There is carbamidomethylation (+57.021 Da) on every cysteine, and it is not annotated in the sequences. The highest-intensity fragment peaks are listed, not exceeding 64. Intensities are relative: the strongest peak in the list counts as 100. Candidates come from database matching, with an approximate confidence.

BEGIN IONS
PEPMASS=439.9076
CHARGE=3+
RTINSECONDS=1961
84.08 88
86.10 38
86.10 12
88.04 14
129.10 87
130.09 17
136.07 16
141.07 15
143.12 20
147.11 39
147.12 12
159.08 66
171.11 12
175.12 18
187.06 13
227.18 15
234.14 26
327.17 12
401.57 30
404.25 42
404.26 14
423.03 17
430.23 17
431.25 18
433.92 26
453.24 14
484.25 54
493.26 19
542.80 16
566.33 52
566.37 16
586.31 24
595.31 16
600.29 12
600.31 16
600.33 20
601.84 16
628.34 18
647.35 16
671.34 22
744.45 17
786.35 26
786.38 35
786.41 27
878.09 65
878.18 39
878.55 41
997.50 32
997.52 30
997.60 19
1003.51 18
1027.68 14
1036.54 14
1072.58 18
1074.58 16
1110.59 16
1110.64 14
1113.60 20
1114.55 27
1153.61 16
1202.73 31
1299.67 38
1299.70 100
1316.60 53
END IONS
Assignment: DASRQLDKAVSK
Estimated confidence: 99%
Mods: none | Chemical formula: C54H96N18O20 | Theoretical neutral mass: 1316.7048 Da | Error: -2.9 ppm | Explained intensity: 40% | Protein's organism: Streptomyces globisporus | Precursor neutral mass: 1316.701 Da
Peak assignments: 84.08 (imm. K-NH3); 86.10 (imm. L/I); 88.04 (a1); 129.10 (y1-H2O); 130.09 (y1-NH3); 147.11 (y1); 159.08 (a2); 234.14 (y2); 401.57 (y11^3); 404.25 (y4); 484.25 (b9-H2O^2); 493.26 (b9^2); 542.80 (b10^2); 566.33 (y10^2); 586.31 (b11^2); 601.84 (y11^2); 671.34 (b6); 786.38 (b7); 1153.61 (b11-H2O)

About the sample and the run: Material from Streptomyces globisporus was analysed. Sample conditions: strain: M1 (rhizosphere isolate); material: mycelium (intracellular proteins); time: 3 days; extract: tryptic/Lys-C peptides of TCA-precipitated protein. Enzyme: trypsin. Note that the instrument was TripleTOF 5600.